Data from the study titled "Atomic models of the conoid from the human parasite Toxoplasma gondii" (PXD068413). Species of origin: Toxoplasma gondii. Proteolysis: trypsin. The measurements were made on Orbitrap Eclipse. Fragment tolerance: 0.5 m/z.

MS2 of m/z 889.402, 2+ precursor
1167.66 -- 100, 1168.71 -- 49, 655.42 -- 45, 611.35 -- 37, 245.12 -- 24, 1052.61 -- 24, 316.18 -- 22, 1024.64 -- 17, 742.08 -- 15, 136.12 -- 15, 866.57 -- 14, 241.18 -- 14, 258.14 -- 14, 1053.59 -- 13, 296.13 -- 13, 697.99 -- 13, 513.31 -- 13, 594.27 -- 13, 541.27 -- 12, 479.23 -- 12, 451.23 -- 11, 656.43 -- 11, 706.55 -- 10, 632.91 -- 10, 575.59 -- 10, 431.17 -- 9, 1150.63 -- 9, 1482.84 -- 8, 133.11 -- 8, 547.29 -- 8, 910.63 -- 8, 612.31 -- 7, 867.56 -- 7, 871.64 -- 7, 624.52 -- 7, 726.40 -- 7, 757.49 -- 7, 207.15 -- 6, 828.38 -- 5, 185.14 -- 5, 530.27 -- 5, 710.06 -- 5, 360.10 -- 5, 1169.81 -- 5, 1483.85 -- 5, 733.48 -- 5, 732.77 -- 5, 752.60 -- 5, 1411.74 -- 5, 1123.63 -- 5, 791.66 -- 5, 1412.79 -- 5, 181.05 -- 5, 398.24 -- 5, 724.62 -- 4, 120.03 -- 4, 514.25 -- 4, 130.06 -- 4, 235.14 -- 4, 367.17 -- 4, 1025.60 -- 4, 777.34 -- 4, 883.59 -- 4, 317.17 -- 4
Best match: TRPSVNPNWDPM[Oxidation]AYN [99%]
Modified residues: oxidation on M12
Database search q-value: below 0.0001
Source protein: Myosin H (TGME49_243250, A0A125YQD4)
Residues: 1499-1513
Protein's organism: Toxoplasma gondii
Precursor neutral mass: 1776.789 Da
Residues the ladder does not order: T1-R2, P3-V5
Explained peaks: {"y1": 133.11, "imm(Y)": 136.12, "b2-NH3": 241.18, "b2": 258.14, "y2": 296.13, "y3": 367.17, "a5": 513.31, "y4": 514.25, "b5": 541.27, "y5-NH3": 594.27, "y5": 611.35, "y5 13C": 612.31, "b11++": 632.91, "b6": 655.42, "b6 13C": 656.43, "b12++": 706.55, "y6": 726.40, "b13++": 742.08, "b7": 752.60, "b8": 866.57, "b8 13C": 867.56, "a9": 1024.64, "b9": 1052.61, "b9 13C": 1053.59, "y9": 1123.63, "b10-NH3": 1150.63, "b10": 1167.66, "b10 13C": 1168.71, "b12": 1411.74, "b12 13C": 1412.79, "b13": 1482.84, "b13 13C": 1483.85}